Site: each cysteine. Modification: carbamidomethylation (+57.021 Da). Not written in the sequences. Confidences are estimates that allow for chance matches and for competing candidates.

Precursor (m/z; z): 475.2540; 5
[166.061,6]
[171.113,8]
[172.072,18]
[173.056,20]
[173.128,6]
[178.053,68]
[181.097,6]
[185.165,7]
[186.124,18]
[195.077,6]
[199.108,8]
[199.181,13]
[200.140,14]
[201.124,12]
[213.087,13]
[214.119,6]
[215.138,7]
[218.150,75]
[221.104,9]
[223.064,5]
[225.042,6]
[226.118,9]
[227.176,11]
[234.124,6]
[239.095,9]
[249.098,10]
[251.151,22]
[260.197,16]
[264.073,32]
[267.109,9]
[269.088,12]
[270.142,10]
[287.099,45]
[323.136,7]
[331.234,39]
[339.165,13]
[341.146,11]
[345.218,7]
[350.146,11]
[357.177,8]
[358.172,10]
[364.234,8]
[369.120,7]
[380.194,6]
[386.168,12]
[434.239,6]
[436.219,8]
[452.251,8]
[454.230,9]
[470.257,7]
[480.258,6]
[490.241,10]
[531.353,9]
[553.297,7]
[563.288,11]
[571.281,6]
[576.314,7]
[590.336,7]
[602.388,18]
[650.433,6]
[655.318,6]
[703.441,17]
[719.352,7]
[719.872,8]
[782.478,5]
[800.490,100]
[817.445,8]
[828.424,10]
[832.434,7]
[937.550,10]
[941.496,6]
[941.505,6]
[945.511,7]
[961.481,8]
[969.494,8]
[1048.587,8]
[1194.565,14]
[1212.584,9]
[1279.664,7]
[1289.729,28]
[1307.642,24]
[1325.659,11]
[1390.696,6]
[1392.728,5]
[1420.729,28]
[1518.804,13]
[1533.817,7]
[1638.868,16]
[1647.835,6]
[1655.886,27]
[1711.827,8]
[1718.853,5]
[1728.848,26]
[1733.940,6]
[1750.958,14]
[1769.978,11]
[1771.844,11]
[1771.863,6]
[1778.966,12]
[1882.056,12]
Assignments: none
Sequence: no reliable match

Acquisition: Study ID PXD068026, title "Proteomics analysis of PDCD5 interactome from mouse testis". Species: Mus musculus. Proteins were subjected to digestion with trypsin. MS/MS acquired on Q Exactive Plus. Fragment peaks have been charge-reduced to 1+ wherever their charge could be determined.